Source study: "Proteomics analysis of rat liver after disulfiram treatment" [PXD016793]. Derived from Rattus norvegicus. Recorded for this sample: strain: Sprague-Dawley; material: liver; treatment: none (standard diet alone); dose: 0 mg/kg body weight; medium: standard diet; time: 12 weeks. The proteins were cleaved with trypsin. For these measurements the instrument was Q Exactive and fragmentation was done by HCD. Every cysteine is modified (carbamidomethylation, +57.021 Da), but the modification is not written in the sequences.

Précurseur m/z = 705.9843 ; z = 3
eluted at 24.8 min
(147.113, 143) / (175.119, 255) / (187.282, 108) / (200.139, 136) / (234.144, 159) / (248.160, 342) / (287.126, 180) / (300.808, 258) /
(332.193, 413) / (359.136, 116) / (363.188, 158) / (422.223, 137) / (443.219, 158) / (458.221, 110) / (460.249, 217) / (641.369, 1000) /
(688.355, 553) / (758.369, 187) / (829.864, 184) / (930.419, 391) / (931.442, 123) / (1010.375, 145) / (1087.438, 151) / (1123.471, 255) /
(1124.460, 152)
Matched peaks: {"y1 +K": 147.113, "y2 +S": 234.144, "y4 +ST": 422.223, "y7 +HAQ": 758.369, "y9 +GD": 930.419, "y16^2": 829.864, "b2 +KA": 200.139, "b4 +EE": 458.221, "b10": 1087.438}
Proposed peptide: KAEEPCNSGNVGDHAQSTSK
Est. probability: 0.90
Mods: only the fixed ones | Molecular formula: C83H134N28O35S | Cleavages seen: 8 of 19 | Organism: Rattus norvegicus | Observed mass: 2114.931 Da | Stretches of unproven order: K1-A2, P5-N10, G12-D13, H14-Q16, S17-T18